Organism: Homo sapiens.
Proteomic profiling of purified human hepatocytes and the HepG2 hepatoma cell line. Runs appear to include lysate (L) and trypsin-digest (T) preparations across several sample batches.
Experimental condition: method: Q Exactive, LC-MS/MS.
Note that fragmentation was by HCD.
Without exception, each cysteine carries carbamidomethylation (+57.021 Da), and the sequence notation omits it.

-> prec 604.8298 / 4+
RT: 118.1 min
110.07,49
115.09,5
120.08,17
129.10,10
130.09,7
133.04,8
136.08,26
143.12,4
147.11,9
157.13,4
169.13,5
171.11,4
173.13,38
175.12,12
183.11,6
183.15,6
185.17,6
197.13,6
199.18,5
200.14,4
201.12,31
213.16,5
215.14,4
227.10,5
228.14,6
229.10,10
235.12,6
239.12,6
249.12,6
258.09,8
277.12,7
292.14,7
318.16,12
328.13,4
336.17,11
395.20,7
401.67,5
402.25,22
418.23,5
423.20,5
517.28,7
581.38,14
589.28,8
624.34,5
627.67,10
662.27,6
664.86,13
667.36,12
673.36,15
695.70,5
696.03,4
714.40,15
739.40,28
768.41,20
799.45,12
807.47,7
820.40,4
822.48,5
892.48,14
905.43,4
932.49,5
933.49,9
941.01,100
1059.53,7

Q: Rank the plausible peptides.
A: ISPTHPGEGLVLRPLCTADLNR - 0.99

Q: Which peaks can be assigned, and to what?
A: immonium H (110.07); immonium C(cam) (133.04); internal GL-28 (143.12); internal GL (171.11); a2 (173.13); y1 (175.12); b2-18 (183.11); internal LV-28 (185.17); internal LN-28 (200.14); b2 (201.12); internal LV (213.16); internal LN (228.14); internal HP (235.12); internal TH (239.12); internal HPG (292.14); internal PTH-18 (318.16); internal PTH (336.17); y3 (402.25); internal SPTH (423.20); y4 (517.28); y17^3+ (627.67); y11^2+ (664.86); y18^3+ (673.36); y12^2+ (714.40); y20^3+ (739.40); y21^3+ (768.41); y14^2+ (799.45); y16^2+ (892.48); y17-17^2+ (932.49); y17^2+ (941.01); y9 (1059.53)

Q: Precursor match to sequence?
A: The expected m/z is 604.8246, making the error +8.6 ppm.

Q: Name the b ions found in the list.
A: b2.